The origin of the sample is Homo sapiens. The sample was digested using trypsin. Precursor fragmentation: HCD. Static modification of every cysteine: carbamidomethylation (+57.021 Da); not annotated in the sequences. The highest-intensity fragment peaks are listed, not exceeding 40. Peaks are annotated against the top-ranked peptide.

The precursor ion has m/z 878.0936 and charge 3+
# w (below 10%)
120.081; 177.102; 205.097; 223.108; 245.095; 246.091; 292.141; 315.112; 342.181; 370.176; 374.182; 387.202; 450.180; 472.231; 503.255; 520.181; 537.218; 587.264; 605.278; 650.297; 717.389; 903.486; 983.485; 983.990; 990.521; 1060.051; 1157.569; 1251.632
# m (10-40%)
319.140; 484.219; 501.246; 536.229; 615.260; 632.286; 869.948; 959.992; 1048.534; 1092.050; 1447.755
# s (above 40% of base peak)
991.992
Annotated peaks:
503.255	y4+
717.389	y6+ +TL
903.486	y8+ +SV
990.521	y9+ +S
1251.632	y11+ +NF
1447.755	y13+ +PV
869.948	y16++ +PGH
991.992	y18++ +PM(+15.99)
1048.534	y19++ +I
1092.050	y20++ +S
1157.569	y21++ +M
205.097	b2+ +GF
319.140	b3+ +N
450.180	b4+ +M
537.218	b5+ +S
650.297	b6+ +I
959.992	y18-CH4SO++
983.485	y18-NH3++
1060.051	y20-CH4SO++
520.181	b5-NH3+
632.286	b6-H2O+
177.102	a2+
245.095	internal PM(+15.99)
246.091	internal NM
292.141	internal PGH
536.229	internal PM(+15.99)PGH
120.081	immonium F
983.990	y18-NH3++ 13C
Peptide call: GFNMSIPM(+15.99)PGHPVNFSSVTLEQAR
Reliability: 0.99
Other candidates: none found
Mods: oxidation on M8
Elemental formula: C115H178N32O35S2
Monoisotopic mass: 2631.2574 Da
Precursor mass error: +0.6 ppm
Explained intensity: 79%
Source protein: Ubiquitin-like modifier-activating enzyme ATG7 (ATG7, O95352)
Protein positions: 432-455
Species: Homo sapiens